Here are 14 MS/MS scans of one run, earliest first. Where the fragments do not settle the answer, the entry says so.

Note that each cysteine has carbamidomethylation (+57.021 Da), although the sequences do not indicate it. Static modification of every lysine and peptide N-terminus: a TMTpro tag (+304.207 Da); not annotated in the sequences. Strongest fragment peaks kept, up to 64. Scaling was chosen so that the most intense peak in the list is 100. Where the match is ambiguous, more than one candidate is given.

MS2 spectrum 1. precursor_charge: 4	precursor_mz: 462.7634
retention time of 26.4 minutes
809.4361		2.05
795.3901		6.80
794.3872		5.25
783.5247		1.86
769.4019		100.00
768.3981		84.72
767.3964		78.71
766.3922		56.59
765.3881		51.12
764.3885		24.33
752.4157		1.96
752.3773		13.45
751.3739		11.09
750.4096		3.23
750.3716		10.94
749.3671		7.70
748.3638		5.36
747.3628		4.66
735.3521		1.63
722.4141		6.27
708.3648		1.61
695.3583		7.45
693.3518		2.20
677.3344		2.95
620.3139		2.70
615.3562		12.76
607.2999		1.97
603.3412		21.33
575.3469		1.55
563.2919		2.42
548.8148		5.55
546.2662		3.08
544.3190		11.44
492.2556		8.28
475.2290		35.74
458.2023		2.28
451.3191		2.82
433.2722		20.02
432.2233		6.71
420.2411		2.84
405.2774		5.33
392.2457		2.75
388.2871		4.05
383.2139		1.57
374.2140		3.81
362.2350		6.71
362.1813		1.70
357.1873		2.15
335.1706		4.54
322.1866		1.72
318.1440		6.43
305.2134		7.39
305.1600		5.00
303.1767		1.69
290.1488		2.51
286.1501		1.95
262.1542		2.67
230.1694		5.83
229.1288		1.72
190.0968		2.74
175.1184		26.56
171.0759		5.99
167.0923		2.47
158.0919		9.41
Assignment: not identified

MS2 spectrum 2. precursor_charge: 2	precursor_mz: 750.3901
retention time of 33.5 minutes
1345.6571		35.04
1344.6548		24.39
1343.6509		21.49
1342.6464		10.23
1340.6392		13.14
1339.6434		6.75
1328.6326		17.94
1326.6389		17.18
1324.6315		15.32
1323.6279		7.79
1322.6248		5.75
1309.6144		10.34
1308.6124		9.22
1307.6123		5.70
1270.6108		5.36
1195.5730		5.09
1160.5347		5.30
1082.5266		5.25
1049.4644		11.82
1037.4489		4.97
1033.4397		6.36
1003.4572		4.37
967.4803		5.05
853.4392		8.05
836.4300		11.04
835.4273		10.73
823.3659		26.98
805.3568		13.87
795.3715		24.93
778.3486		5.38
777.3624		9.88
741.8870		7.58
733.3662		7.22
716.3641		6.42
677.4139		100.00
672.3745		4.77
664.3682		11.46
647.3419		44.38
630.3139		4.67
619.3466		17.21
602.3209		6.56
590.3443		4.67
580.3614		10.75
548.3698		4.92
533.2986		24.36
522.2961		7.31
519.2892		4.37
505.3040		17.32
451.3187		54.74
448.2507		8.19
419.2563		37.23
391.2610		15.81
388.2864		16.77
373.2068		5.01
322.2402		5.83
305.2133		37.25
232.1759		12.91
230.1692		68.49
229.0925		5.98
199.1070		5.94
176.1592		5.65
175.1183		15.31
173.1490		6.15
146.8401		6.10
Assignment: NNNCP(+15.99)EK [tentative, 60%]; else none of these [tentative, 40%]
Peak identities:
305.2133 cleaved tag
391.2610 a1
419.2563 b1
451.3187 y1
505.3040 a2
533.2986 b2
580.3614 y2
619.3466 a3
630.3139 b3-NH3
647.3419 b3
835.4273 y4-H2O
836.4300 y4-H2O M+1
853.4392 y4
967.4803 y5
1049.4644 b6

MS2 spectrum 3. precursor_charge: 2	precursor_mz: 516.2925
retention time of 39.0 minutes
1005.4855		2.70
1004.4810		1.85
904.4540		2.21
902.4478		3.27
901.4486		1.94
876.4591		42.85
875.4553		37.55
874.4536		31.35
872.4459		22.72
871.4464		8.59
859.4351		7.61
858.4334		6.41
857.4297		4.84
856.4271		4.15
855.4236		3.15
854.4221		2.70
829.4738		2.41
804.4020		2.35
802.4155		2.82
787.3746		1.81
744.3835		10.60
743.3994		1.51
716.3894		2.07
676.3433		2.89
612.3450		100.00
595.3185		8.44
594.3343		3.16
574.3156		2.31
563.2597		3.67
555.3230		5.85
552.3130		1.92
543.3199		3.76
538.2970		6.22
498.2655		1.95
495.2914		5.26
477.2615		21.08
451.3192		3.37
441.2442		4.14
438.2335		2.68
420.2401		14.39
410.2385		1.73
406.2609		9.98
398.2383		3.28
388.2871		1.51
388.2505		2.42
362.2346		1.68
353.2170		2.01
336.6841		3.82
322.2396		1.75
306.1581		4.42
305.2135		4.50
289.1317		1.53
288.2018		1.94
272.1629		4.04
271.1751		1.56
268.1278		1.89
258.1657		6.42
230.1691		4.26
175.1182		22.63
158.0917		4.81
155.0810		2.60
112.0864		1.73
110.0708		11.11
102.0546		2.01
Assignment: DGPP(+15.99)GLR [fair, 70%]; else none of these [speculative, 30%]
Peak identities:
112.0864 immonium R-NH3
155.0810 int GP
158.0917 y1-NH3
175.1182 y1
268.1278 int GPP(+15.99)
271.1751 y2-NH3
288.2018 y2
305.2135 cleaved tag
420.2401 b1
441.2442 y4-NH3
477.2615 b2
538.2970 y5-NH3
555.3230 y5
574.3156 b3
595.3185 y6-NH3
612.3450 y6
716.3894 a5
744.3835 b5

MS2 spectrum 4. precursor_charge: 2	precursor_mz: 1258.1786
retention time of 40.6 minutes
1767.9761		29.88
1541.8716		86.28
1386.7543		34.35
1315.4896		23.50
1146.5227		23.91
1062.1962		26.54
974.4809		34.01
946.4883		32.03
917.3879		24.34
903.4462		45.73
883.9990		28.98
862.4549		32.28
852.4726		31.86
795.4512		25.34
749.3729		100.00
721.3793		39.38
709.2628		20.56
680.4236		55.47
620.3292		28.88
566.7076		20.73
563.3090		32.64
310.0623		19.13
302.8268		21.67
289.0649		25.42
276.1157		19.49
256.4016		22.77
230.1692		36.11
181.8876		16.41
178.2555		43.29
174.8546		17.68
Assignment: GNSGEPGAP(+15.99)GSKGDTGAK [tentative, 40%]; else none of these [tentative, 60%]
Peak identities:
563.3090 b3
620.3292 b4
680.4236 y4
721.3793 a5
749.3729 b5
795.4512 y5
852.4726 y6
862.4549 int P(+15.99)GSKGD
883.9990 y13++
903.4462 b7
946.4883 a8
974.4809 b8
1541.8716 y10

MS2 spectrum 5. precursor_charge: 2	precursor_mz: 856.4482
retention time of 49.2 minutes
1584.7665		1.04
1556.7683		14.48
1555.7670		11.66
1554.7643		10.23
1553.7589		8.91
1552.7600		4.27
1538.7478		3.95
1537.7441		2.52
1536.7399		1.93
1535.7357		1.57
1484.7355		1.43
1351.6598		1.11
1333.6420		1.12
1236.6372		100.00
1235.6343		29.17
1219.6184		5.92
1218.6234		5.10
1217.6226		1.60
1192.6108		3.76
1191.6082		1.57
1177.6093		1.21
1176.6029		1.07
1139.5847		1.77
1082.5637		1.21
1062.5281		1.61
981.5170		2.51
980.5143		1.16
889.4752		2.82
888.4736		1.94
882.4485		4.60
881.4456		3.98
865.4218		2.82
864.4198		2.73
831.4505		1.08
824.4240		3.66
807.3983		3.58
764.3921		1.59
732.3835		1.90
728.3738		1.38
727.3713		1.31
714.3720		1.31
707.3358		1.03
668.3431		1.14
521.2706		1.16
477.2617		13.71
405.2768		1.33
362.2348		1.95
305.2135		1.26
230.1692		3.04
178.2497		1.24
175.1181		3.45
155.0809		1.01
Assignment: unknown

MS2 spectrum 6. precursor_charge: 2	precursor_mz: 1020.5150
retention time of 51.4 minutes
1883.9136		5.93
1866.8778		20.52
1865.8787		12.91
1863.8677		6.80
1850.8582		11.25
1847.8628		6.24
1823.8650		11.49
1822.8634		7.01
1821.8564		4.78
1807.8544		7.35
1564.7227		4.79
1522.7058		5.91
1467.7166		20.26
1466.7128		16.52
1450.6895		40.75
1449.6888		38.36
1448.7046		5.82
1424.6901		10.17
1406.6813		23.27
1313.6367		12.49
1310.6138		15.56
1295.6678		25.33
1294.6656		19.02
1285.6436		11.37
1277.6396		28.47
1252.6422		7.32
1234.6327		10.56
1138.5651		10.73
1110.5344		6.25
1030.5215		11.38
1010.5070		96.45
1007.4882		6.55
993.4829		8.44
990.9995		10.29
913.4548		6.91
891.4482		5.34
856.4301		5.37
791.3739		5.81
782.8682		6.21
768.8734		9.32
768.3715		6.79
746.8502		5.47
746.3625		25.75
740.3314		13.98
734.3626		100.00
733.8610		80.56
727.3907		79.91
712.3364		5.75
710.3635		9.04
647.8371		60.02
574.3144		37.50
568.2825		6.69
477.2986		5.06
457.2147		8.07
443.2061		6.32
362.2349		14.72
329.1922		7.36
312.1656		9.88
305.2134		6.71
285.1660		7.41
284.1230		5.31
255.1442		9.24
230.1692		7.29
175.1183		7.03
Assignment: GPN(+0.98)GDAGRPGEPGLMGPR [firm, 99%]
Mods: deamidation on N3 | Bond coverage: 11 of 17 | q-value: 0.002 | Source protein: Collagen alpha-2(I) chain (COL1A2, P08123) | Location: 433-450
Peak identities:
175.1183 y1
255.1442 y2-NH3
284.1230 int PGE
285.1660 int AGR
305.2134 cleaved tag
312.1656 y3-NH3
329.1922 y3
362.2349 b1
443.2061 y4-NH3
574.3144 b3
647.8371 y13++
710.3635 y7-NH3
727.3907 y7
733.8610 y15++
734.3626 b13++
746.3625 b5
782.8682 y16-NH3++
791.3739 y16++
856.4301 y8
913.4548 y9
993.4829 y10-NH3
1010.5070 y10
1030.5215 b8
1277.6396 y13-NH3
1285.6436 a11
1294.6656 y13
1295.6678 y13 M+1
1313.6367 b11
1448.7046 y15-H2O
1449.6888 b13-H2O
1450.6895 b13-NH3
1466.7128 y15
1467.7166 b13
1564.7227 y16-NH3

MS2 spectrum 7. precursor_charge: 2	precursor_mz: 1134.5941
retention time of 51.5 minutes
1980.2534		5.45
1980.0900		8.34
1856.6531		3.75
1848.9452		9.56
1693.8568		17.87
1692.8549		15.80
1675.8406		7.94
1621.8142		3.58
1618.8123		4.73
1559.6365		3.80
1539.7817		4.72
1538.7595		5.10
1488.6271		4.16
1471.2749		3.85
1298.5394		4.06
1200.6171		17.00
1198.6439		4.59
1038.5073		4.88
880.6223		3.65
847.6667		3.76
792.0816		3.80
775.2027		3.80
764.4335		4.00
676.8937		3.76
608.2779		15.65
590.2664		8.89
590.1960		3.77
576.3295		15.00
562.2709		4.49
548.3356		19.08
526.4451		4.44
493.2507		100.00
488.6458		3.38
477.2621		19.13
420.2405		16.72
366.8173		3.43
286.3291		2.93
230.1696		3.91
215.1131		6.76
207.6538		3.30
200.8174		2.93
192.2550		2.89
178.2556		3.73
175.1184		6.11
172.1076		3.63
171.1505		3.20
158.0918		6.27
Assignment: DGVPGGPGETGKN(+0.98)GGFGR [good, 90%]
Mods: deamidation on N13 | Bond coverage: 7 of 17 | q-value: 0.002 | Source protein: Collagen alpha-3(VI) chain (COL6A3, P12111) | Location: 2185-2202
Peak identities:
158.0918 y1-NH3
175.1184 y1
215.1131 y2-NH3
420.2405 b1
477.2621 b2
493.2507 y5
548.3356 a3
576.3295 b3
608.2779 y6
1198.6439 y9
1675.8406 y15-NH3
1692.8549 y15
1693.8568 y15 M+1
1848.9452 y17

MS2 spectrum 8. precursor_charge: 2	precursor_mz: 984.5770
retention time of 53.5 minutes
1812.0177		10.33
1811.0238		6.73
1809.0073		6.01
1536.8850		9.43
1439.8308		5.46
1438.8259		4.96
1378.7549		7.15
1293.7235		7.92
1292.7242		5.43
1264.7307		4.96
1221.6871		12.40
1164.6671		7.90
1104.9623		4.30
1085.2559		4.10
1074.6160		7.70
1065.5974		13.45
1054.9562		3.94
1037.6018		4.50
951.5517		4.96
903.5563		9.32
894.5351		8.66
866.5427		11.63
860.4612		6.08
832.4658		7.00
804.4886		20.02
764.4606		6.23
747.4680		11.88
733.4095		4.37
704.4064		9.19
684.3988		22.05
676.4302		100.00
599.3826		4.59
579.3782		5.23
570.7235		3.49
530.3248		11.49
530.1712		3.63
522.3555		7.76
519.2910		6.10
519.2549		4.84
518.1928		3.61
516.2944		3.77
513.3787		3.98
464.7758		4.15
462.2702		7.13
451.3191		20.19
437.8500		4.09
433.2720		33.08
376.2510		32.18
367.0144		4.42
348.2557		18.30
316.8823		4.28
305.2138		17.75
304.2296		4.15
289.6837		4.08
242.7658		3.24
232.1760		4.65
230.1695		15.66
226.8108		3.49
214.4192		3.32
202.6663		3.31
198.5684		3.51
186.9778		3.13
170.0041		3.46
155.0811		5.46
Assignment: AGPPGPIGNVGAPGAK [firm, 99%]
Mods: only the fixed ones | Bond coverage: 13 of 15 | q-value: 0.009 | Source protein: Collagen alpha-1(I) chain (COL1A1, P02452) | Location: 847-862 | Specificity: one end was not made by the enzyme
Peak identities:
155.0811 int GP
305.2138 cleaved tag
348.2557 a1
376.2510 b1
433.2720 b2
451.3191 y1
462.2702 int PPGPI
519.2910 int PPGPIG
522.3555 y2
530.3248 b3
579.3782 y3
676.4302 y4
684.3988 b5
747.4680 y5
804.4886 y6
866.5427 a7
894.5351 b7
903.5563 y7
951.5517 b8
1037.6018 a9
1065.5974 b9
1074.6160 y9
1164.6671 b10
1221.6871 b11
1264.7307 a12
1292.7242 b12
1293.7235 b12 M+1
1438.8259 y13
1439.8308 y13 M+1

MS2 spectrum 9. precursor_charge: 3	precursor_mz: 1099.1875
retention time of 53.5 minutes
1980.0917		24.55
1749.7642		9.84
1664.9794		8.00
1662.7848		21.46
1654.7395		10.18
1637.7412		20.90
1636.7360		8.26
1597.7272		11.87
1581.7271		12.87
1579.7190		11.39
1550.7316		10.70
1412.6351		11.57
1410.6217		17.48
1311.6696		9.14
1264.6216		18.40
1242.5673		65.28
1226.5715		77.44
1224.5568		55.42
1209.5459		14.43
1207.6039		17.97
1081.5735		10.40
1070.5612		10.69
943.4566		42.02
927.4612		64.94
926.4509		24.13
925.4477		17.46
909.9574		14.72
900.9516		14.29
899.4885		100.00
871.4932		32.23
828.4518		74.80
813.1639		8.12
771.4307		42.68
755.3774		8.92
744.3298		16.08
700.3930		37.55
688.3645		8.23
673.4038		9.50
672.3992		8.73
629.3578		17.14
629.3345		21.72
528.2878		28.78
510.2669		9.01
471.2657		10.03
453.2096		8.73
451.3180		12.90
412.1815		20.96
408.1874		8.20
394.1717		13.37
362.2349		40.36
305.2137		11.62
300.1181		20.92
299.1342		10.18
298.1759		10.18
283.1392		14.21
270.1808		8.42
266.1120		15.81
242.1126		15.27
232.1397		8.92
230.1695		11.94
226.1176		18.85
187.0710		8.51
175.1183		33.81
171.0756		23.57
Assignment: GPP(+15.99)GAAGAP(+15.99)GP(+15.99)QGFQGP(+15.99)AGEP(+15.99)GEP(+15.99)GQTGPAGAR [speculative, 35%]; else none of these [fair, 65%]
Peak identities:
171.0756 int P(+15.99)G
175.1183 y1
187.0710 int GE
226.1176 int GPA
242.1126 int P(+15.99)Q
283.1392 int GPAG
299.1342 int GP(+15.99)Q
300.1181 int GEP(+15.99)
305.2137 cleaved tag
362.2349 b1
412.1815 int P(+15.99)GP(+15.99)Q
471.2657 y5
528.2878 y6
629.3345 y7
629.3578 b4
672.3992 a5
700.3930 b5
771.4307 b6
828.4518 b7
871.4932 a8
899.4885 b8
927.4612 y10
1209.5459 y13-NH3
1226.5715 y13
1410.6217 y31-NH3++
1412.6351 y15

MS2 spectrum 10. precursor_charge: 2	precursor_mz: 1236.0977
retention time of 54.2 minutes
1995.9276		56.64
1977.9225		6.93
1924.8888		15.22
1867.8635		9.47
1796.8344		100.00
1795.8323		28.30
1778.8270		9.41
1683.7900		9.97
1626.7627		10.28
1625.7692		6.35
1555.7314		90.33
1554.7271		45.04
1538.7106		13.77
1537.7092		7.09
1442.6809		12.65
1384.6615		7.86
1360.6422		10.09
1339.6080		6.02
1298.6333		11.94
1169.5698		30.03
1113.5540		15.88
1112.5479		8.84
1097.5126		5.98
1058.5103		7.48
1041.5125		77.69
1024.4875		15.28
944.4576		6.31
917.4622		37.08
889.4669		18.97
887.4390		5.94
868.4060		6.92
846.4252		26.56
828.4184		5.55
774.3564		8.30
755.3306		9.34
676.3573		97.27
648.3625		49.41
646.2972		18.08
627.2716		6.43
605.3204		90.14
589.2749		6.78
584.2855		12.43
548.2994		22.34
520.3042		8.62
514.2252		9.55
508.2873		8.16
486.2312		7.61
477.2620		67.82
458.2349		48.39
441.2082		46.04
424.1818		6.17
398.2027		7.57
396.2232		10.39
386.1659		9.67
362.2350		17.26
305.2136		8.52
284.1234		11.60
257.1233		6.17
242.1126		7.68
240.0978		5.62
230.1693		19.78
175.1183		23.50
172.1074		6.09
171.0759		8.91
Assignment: GDAGAP(+15.99)GAP(+15.99)GSQGAPGLQGMPGER [fair, 75%]; else none of these [speculative, 25%]
Peak identities:
171.0759 int P(+15.99)G
175.1183 y1
242.1126 int GAP(+15.99)
257.1233 int QGA
284.1234 int PGE
305.2136 cleaved tag
362.2350 b1
386.1659 int P(+15.99)GSQ
396.2232 int PGLQ
441.2082 y4-NH3
458.2349 y4
477.2620 b2
514.2252 int P(+15.99)GSQGA
520.3042 a3
548.2994 b3
584.2855 int PGLQGM
589.2749 y5
605.3204 b4
646.2972 y6
648.3625 a5
676.3573 b5
774.3564 y7
828.4184 b7-H2O
846.4252 b7
887.4390 y8
889.4669 a8
917.4622 b8
944.4576 y9
1024.4875 y10-NH3
1041.5125 y10
1112.5479 y11
1169.5698 y12
1384.6615 y14
1537.7092 y16-NH3
1554.7271 y16
1625.7692 y17
1626.7627 y17 M+1
1795.8323 y19

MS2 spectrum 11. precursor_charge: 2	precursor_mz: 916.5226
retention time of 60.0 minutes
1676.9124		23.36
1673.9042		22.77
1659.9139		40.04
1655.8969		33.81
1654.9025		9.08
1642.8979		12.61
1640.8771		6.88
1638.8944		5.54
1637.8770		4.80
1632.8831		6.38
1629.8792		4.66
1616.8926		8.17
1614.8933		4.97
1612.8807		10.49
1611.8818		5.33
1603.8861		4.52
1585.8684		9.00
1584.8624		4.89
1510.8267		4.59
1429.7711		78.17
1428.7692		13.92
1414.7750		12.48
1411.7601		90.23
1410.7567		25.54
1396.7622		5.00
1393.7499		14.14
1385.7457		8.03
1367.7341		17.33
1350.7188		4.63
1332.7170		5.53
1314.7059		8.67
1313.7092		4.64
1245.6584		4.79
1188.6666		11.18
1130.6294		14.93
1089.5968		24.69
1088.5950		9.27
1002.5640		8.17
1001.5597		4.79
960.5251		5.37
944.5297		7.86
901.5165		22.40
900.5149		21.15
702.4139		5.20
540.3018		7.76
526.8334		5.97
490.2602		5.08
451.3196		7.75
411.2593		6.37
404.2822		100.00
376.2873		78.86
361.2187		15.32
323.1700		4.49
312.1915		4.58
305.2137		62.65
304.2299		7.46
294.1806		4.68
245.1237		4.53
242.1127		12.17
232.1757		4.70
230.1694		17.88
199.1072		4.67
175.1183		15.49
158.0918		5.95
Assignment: VP(+15.99)QVSTPTLVEVSR [tentative, 60%]; else none of these [tentative, 40%]
Peak identities:
158.0918 y1-NH3
175.1183 y1
199.1072 int TP
242.1127 int P(+15.99)Q
245.1237 y2-NH3
294.1806 int PTL-H2O
305.2137 cleaved tag
312.1915 int PTL
361.2187 y3
376.2873 a1
404.2822 b1
411.2593 int PTLV
490.2602 y4
540.3018 int PTLVE
702.4139 y6
900.5149 y8
901.5165 y8 M+1
1001.5597 y9
1088.5950 y10
1130.6294 b8
1410.7567 y13-H2O
1428.7692 y13

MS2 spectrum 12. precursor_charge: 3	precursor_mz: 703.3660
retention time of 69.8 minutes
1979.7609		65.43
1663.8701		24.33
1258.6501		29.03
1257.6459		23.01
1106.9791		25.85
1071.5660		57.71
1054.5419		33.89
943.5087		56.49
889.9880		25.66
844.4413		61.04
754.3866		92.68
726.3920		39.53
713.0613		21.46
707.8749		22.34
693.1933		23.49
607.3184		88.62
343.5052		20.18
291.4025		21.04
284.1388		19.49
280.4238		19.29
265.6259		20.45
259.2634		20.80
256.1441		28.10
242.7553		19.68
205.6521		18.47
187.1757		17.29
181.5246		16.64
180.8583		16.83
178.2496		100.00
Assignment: MGNFPWQVFTNIHGR [good, 90%]
Mods: only the fixed ones | Bond coverage: 6 of 14 | Source protein: Complement C1r subcomponent (C1R, P00736) | Location: 472-486
Peak identities:
256.1441 int PW-CO
284.1388 int PW
607.3184 b3
726.3920 a4
754.3866 b4
844.4413 y7
943.5087 y8
1054.5419 y9-NH3
1071.5660 y9
1257.6459 y10
1258.6501 y10 M+1

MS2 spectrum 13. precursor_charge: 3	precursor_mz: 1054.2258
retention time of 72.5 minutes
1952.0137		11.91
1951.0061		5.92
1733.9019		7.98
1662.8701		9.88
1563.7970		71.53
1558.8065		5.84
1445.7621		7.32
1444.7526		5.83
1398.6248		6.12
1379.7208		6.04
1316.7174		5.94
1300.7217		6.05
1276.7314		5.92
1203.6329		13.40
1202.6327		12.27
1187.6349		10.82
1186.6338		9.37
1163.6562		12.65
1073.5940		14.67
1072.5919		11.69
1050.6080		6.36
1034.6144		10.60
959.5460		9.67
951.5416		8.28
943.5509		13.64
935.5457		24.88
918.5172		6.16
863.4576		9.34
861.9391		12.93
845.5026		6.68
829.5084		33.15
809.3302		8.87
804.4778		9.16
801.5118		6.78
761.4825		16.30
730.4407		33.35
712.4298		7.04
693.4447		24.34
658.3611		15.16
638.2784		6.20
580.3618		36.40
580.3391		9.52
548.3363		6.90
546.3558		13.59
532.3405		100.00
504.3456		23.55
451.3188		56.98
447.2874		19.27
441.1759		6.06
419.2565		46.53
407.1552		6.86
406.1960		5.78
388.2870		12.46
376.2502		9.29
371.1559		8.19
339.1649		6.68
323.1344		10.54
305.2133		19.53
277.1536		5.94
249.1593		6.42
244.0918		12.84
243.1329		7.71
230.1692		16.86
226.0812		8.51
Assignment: not identified

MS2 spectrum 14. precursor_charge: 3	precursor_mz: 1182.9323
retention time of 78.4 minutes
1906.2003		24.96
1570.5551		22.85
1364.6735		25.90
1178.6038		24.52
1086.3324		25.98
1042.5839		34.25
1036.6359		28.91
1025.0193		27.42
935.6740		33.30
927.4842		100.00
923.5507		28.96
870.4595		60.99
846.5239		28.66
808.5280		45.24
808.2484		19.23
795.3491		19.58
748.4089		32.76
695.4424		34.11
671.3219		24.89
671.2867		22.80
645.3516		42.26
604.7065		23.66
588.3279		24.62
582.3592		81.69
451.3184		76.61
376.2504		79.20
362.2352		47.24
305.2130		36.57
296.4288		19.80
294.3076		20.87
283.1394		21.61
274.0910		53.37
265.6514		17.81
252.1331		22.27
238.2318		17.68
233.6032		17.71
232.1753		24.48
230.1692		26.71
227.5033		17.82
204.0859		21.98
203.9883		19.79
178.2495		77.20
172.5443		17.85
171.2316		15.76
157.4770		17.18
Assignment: GPEGPQGPPGHQGPP(+15.99)GPDECEILDIIMK [speculative, 30%]; else none of these [fair, 70%]
Peak identities:
252.1331 int GPP
283.1394 int GPQ
305.2130 cleaved tag
362.2352 b1
451.3184 y1
582.3592 y2
588.3279 b3
645.3516 b4
695.4424 y3
808.5280 y4
870.4595 b6
923.5507 y5
927.4842 b7
1036.6359 y6
1178.6038 b10

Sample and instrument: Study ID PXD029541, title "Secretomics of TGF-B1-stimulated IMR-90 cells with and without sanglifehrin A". In terms of species, the sample is from Homo sapiens. The study asks whether the natural product sanglifehrin A, which targets the collagen chaperone cyclophilin B, reduces collagen secretion by activated myofibroblasts. The secreted proteins of TGF-beta1-stimulated IMR-90 lung fibroblasts, with and without sanglifehrin A, were profiled by TMT-labelled quantitative proteomics. Each run holds a fraction of one multiplexed pool. Recorded for this sample: strain: IMR-90; material: lung fibroblast culture supernatant (secretome); method: TMT multiplexed, Orbitrap Fusion Lumos; extract: tryptic peptides. Enzyme: trypsin.